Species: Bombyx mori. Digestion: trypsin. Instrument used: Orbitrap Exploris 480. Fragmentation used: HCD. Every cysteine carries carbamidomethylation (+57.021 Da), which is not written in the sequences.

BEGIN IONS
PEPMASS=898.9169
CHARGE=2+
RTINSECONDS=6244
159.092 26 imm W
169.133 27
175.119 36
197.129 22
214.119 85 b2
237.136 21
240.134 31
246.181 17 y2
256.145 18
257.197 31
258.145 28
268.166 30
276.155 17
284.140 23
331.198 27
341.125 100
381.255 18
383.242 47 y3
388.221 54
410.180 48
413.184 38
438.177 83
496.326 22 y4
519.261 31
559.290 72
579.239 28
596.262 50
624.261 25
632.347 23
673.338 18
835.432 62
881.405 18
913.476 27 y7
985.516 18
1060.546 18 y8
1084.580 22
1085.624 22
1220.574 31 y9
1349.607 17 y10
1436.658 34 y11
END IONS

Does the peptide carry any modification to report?
None.

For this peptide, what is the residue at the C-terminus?
Lysine, i.e. K.

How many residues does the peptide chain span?
The peptide is 14 residues long.

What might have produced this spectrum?
VNFSECFCAWIHVK (0.99)

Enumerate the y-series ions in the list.
y2, y3, y4, y7, y8, y9, y10 and y11.

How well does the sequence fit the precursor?
From the calculated m/z, 898.9160, an error of +1.0 ppm follows.